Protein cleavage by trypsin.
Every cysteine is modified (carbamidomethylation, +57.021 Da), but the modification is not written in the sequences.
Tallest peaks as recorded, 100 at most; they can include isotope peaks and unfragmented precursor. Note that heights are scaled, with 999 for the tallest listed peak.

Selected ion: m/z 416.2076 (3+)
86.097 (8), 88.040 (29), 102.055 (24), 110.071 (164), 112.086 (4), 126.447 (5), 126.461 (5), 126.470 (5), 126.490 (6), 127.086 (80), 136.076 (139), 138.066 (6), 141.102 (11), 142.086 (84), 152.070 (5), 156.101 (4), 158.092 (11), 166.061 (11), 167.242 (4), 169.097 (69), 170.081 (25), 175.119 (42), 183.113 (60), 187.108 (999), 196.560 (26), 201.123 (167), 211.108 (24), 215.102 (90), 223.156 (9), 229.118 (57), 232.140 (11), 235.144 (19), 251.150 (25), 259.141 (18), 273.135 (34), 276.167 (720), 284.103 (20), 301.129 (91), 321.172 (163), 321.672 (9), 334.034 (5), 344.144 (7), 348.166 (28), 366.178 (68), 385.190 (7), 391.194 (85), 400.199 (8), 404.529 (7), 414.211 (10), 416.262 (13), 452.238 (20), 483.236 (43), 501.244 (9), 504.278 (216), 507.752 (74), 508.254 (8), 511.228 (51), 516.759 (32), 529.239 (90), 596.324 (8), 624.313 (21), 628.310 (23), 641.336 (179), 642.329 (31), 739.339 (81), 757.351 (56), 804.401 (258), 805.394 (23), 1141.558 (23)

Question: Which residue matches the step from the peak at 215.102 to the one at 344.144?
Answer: The match is glutamate (E): gap 129.042, residue mass 129.043.

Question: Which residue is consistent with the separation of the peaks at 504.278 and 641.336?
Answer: Difference 137.058, in line with histidine (H) (residue mass 137.059).

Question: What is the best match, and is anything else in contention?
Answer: DVEVYHLDTR (0.99)

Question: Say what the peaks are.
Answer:
  86.097 Imm-L/I
  88.040 a1
  102.055 Imm-E
  110.071 Imm-H
  112.086 Imm-R-NH3
  136.076 Imm-Y
  158.092 y1-NH3
  175.119 y1
  187.108 a2
  201.123 int. VE-CO
  211.108 int. VE-H2O
  215.102 b2
  223.156 int. HL-CO
  229.118 int. VE
  251.150 int. HL
  259.141 y2-NH3
  273.135 int. YH-CO
  276.167 y2
  301.129 int. YH
  321.172 y5²⁺
  321.672 y5²⁺ M+1
  344.144 b3
  366.178 int. HLD
  391.194 y3
  400.199 int. VYH
  414.211 int. YHL
  452.238 y7²⁺
  504.278 y4
  507.752 y8-H2O²⁺
  508.254 y8-H2O²⁺ M+1
  516.759 y8²⁺
  529.239 int. EVYH
  624.313 y5-NH3
  641.336 y5
  804.401 y6

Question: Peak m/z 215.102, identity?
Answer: The peak at m/z 215.102 is assigned to b2, which represents the first 2 residues (DV), charge 1+.

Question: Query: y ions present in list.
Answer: y1, y2, y3, y4, y5, y6, y7 and y8.